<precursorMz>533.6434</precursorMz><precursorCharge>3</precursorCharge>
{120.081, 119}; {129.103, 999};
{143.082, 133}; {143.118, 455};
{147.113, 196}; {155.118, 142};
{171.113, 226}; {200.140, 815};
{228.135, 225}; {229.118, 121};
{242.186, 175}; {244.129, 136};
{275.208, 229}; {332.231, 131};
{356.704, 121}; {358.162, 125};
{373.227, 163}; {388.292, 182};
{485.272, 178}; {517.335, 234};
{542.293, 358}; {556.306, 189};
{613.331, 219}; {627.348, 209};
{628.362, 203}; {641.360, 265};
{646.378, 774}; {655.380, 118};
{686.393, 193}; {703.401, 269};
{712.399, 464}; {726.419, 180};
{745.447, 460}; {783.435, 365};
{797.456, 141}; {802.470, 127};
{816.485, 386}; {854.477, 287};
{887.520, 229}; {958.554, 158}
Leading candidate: (cam)-GIDKAVAAAVEELKK (more likely than not, 65%)
Peak annotations: 129.103 = y1-H2O, 143.082 = internal AA, 143.118 = internal AV-CO, 147.113 = y1, 171.113 = internal AV, 200.140 = a2, 228.135 = b2, 229.118 = internal ID, 242.186 = internal LK, 244.129 = internal DK, 275.208 = y2, 356.704 = b7++, 358.162 = internal VEE, 373.227 = y6++, 388.292 = y3, 517.335 = y4, 542.293 = b5, 628.362 = y5-H2O, 641.360 = b6, 646.378 = y5, 686.393 = y13++, 712.399 = b7, 745.447 = y6, 783.435 = b8, 816.485 = y7, 854.477 = b9, 887.520 = y8, 958.554 = y9

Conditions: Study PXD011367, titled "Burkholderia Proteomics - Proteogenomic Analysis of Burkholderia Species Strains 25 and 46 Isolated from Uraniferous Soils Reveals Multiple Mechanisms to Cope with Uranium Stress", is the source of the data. The sample under study is from Burkholderia sp. H5.7(2011). Sample conditions: strain: SRS-46; genome: SAMN08567954; material: cells; treatment: untreated (no uranium); dose: 0 µM uranium; time: 1 day; medium: 4 M medium with 0.04% yeast extract. The digestion used trypsin. Source instrument: Q Exactive.